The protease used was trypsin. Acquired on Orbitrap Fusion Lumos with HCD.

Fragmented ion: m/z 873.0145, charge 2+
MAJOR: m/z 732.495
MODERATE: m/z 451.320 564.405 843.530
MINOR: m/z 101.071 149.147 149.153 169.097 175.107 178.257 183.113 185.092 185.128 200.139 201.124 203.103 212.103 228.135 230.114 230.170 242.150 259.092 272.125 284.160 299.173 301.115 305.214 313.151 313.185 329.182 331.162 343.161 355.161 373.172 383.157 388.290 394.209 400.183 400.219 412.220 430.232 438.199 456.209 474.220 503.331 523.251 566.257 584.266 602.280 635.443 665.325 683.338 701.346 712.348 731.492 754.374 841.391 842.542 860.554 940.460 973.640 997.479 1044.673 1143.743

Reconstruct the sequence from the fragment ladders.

The neutral mass is 1744.014 Da for the 2+ precursor at m/z 873.0145.

Here is the y series, read from the C-terminus and starting from water plus a proton (19.018):
y1 451.320: +432.302 = K(+304.21)
y2 564.405: +113.085 = L/I
y3 635.443: +71.038 = A
y4 732.495: +97.052 = P
y5 860.554: +128.059 = Q
y6 973.640: +113.086 = L/I
y7 1044.673: +71.033 = A
y8 1143.743: +99.070 = V
From the last y ion to the intact peptide (MH+): 601.28 = a gap (residues unknown)

b ions in order from the N-terminus, measured from a proton (1.007):
b? 272.125: +271.118 = a gap that fits D + R (order open)
b? 373.172: +101.047 = T
b? 474.220: +101.048 = T
b? 602.280: +128.060 = Q
b? 701.346: +99.066 = V

These singly charged ions give only part of the sequence: (271.118 Da)TTQVALQPALK(tmtpro). Read L as L or I.

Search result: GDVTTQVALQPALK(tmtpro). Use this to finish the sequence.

- GDV: calculated 271.117, observed 271.118
Its calculated mass is 1744.006 Da, and the precursor gives 1744.014.

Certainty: 0.99
Explained peaks: {"imm. Q": 101.071, "int(PA)": 169.097, "int(TT-CO)": 175.107, "int(VT-H2O)": 183.113, "int(TT-H2O)": 185.092, "int(AL)": 185.128, "int(QV-CO)": 200.139, "int(VT)": 201.124, "int(TT)": 203.103, "int(TQ-H2O)": 212.103, "int(QV)": 228.135, "int(TQ)": 230.114, "int(LQ)": 242.150, "b3": 272.125, "int(QVA)": 299.173, "intact tag": 305.214, "int(TTQ-H2O)": 313.151, "int(ALQ)": 313.185, "int(TQV)": 329.182, "int(TTQ)": 331.162, "b4-H2O": 355.161, "b4": 373.172, "int(TQVA)": 400.219, "int(VTTQ)": 430.232, "y1": 451.320, "b5-H2O": 456.209, "b5": 474.220, "y2": 564.405, "b6-H2O": 584.266, "b6": 602.280, "y3": 635.443, "b7-H2O": 683.338, "b7": 701.346, "y4": 732.495, "b8-H2O": 754.374, "y5-NH3": 843.530, "y5": 860.554, "y6": 973.640, "y7": 1044.673, "y8": 1143.743}